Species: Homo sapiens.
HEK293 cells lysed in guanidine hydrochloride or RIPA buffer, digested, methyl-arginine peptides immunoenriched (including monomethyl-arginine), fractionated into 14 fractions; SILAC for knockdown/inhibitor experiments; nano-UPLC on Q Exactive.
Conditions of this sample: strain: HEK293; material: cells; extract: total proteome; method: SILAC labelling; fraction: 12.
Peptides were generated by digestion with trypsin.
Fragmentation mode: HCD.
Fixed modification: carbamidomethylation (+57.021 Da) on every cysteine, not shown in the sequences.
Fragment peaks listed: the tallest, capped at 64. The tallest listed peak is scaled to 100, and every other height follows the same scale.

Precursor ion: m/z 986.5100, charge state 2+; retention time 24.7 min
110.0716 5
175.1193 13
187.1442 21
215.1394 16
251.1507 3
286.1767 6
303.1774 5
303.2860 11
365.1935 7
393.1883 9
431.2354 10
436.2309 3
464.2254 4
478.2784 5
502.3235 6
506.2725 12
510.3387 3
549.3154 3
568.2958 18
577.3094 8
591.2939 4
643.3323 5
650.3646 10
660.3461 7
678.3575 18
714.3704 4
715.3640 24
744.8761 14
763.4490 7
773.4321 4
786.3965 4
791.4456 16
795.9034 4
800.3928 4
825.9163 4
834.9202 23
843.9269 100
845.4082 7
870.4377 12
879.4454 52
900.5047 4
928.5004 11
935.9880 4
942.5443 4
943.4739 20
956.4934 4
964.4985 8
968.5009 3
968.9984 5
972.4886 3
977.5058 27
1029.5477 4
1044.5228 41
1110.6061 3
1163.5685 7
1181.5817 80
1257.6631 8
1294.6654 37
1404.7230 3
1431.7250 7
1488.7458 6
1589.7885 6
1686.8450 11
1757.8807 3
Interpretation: TIAPTGHLHTVEFHQQR
Estimated confidence: confident, 99%
Modifications: none; Chemical formula: C87H134N28O25; Precursor error: -1.0 ppm; Intensity explained: 88%; Bonds covered: 15 of 16; Neutral mass: 1971.005 Da
Peak assignments: 110.0716 = imm(H), 175.1193 = y1, 187.1442 = a2, 215.1394 = b2, 251.1507 = int(HL), 286.1767 = b3, 303.1774 = y2, 393.1883 = int(PTGH), 431.2354 = y3, 506.2725 = b10-H2O(2+), 568.2958 = y4, 591.2939 = y9(2+), 643.3323 = int(PTGHLH), 650.3646 = a7, 660.3461 = b7-H2O, 678.3575 = b7, 715.3640 = y5, 744.8761 = y12(2+), 763.4490 = a8, 773.4321 = b8-H2O, 786.3965 = y13-H2O(2+), 791.4456 = b8, 834.9202 = y14-H2O(2+), 843.9269 = y14(2+), 870.4377 = y15-H2O(2+), 879.4454 = y15(2+), 900.5047 = a9, 928.5004 = b9, 935.9880 = y16(2+), 943.4739 = y7, 977.5058 = precursor-H2O(2+), 1029.5477 = b10, 1044.5228 = y8, 1110.6061 = b11-H2O, 1163.5685 = y9-H2O, 1181.5817 = y9, 1257.6631 = b12, 1294.6654 = y10, 1404.7230 = b13, 1431.7250 = y11, 1488.7458 = y12, 1589.7885 = y13, 1686.8450 = y14, 1757.8807 = y15